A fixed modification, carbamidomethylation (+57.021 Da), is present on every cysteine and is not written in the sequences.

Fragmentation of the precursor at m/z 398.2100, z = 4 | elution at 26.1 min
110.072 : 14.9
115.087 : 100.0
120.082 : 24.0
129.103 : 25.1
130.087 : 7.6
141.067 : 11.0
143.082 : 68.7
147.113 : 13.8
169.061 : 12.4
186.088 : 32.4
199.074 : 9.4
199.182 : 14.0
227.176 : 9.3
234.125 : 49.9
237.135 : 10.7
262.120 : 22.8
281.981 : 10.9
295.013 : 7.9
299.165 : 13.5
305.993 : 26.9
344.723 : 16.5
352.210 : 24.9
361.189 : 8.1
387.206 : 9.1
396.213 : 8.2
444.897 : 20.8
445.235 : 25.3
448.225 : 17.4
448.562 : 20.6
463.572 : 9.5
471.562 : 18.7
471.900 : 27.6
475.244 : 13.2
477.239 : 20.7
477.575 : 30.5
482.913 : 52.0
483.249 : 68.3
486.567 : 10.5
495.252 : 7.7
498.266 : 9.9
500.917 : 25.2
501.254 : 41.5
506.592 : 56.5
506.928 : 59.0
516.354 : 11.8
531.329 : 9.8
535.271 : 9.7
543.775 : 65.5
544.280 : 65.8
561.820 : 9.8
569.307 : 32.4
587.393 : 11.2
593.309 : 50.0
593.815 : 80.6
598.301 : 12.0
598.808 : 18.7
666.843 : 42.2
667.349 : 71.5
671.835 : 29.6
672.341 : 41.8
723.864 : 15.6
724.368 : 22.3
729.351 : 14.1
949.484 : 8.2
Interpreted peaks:
H immonium 110.072
a2 115.087
F immonium 120.082
b2 143.082
y6++ 344.723
int NFV 361.189
y10+++ 396.213
y11+++ 445.235
y12+++ 483.249
y13+++ 506.928
y4 516.354
y9-H2O++ 535.271
y9++ 544.280
y10-CH4SO++ 561.820
y5 587.393
y10++ 593.815
y11++ 667.349
y12++ 724.368
Candidate peptides:
1) AANFVHM(ox)DTAQKKL [0.99]
Modified residues: oxidation on M7; Molecular formula: C69H112N20O21S; Error: +4.9 ppm; Share of listed intensity explained: 40%; Bonds covered: 8 of 13; From protein: Calcium/calmodulin-dependent protein kinase type IV (CAMK4, Q16566); Organism: Homo sapiens; Residues whose order the peaks leave open: H6-D8, Q11-L14

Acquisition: This sample is of Homo sapiens origin. Fragmentation was carried out by HCD.